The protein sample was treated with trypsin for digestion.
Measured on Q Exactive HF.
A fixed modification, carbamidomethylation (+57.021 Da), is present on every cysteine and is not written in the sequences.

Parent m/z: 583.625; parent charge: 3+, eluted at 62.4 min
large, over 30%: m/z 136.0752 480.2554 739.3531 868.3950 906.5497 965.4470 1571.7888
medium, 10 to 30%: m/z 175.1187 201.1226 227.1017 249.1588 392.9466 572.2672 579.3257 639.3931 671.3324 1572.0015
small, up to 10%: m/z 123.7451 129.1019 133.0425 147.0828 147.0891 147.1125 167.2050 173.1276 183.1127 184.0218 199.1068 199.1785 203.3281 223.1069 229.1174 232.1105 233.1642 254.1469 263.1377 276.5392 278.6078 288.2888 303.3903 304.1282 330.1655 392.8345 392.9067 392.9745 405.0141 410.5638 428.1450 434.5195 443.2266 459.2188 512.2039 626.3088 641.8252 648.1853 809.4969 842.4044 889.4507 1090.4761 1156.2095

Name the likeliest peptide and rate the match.
DLTQNVLPECVAAYR - very high

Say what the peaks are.
y1 175.12; y4 480.26; y5 579.33; y6 739.35; y7 868.40; y8 965.45; b2 229.12; b3 330.17; b5 572.27; b6 671.33; a2 201.12; int PE-CO 199.11; int PE 227.10; int TQNV 443.23; imm(C(cam)) 133.04; imm(Y) 136.08

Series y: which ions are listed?
y1, y4, y5, y6, y7 and y8.